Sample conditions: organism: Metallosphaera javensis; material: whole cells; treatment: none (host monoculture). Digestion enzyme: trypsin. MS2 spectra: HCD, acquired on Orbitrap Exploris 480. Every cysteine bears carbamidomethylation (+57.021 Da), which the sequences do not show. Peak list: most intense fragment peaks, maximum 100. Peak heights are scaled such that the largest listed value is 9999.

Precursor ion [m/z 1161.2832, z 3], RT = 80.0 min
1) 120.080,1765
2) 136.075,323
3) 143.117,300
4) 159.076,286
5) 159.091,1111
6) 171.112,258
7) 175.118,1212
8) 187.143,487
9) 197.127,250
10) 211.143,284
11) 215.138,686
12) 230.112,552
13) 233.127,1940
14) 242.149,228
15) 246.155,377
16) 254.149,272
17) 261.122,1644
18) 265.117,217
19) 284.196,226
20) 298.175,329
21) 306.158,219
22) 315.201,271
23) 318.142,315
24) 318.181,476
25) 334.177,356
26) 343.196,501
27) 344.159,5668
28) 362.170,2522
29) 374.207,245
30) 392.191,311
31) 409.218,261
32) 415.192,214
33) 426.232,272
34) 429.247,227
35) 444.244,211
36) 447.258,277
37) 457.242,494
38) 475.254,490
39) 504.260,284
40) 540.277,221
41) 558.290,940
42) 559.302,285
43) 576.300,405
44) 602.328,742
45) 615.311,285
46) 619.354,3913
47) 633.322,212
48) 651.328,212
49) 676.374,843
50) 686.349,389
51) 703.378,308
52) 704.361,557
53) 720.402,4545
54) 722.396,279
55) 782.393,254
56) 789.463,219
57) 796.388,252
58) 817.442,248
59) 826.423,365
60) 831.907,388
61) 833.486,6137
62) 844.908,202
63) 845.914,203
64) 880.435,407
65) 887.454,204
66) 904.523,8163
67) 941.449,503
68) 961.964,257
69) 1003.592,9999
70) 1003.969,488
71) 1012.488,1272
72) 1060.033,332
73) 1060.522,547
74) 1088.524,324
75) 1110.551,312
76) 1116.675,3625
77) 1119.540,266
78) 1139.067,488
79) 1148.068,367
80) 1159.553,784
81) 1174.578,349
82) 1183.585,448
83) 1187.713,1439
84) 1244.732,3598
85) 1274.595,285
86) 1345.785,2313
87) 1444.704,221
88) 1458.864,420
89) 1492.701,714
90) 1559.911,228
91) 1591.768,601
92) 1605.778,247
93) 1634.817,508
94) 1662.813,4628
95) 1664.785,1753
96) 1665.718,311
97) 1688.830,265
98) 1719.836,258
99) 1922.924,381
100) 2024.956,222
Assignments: none
Candidate peptides: no confident match
Precursor neutral mass: 3480.828 Da